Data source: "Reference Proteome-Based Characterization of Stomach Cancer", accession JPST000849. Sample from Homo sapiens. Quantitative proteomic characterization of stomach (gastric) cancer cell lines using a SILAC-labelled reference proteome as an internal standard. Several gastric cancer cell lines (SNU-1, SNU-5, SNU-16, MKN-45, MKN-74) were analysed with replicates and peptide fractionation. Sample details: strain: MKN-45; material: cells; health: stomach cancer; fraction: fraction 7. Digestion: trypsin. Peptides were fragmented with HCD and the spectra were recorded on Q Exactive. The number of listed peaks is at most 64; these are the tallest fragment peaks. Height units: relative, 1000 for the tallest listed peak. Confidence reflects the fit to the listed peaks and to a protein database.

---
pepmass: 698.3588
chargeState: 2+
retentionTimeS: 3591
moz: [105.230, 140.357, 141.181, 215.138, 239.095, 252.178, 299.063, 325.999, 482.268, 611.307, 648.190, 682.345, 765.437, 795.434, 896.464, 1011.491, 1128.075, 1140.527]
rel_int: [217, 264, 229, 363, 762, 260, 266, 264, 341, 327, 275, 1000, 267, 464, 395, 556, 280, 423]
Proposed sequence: AALEDTLAETEAR[Label:13C(6)]
Confidence: 99%
Modifications: a heavy SILAC label on R13; Explained intensity: 59%; Backbone bonds with an ion: 8 of 12; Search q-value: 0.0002; Observed mass: 1394.703 Da; Order not fixed by the main ion series: A1-L3, T10-E11, A12-R13
Identified fragments:
m/z 215.138: int. TL
m/z 252.178: y2
m/z 482.268: y4
m/z 611.307: y5
m/z 682.345: y6
m/z 795.434: y7
m/z 896.464: y8
m/z 1011.491: y9
m/z 1140.527: y10